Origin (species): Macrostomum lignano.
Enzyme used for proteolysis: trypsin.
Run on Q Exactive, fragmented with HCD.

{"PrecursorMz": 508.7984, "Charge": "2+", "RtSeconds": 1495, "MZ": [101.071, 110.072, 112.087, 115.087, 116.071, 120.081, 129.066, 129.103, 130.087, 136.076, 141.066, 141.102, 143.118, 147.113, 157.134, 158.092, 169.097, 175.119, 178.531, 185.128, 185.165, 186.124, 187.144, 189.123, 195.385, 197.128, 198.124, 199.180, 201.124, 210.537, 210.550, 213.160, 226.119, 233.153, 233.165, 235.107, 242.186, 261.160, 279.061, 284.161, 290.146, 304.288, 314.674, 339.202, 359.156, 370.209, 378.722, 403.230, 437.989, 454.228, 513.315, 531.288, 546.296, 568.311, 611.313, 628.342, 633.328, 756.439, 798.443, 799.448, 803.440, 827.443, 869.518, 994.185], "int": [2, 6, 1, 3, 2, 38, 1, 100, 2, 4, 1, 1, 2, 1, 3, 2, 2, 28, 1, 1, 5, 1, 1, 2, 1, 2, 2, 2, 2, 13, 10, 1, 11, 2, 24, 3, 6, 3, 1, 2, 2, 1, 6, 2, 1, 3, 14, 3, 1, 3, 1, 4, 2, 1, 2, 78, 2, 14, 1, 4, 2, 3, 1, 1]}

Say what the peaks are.
175.119	y1
290.146	y2
403.230	y3
531.288	y4
628.342	y5
314.674	y5 2+
756.439	y6
378.722	y6 2+
869.518	y7
261.160	b2
158.092	y1-NH3
611.313	y5-NH3
370.209	y6-NH3 2+
233.165	a2
198.124	int. PQ-CO
226.119	int. PQ
242.186	int. LK
339.202	int. PQI
454.228	int. PQID
101.071	imm(Q)
112.087	imm(R-NH3)
120.081	imm(F)

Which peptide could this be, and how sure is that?
FLKPQIDR (prob. 0.99)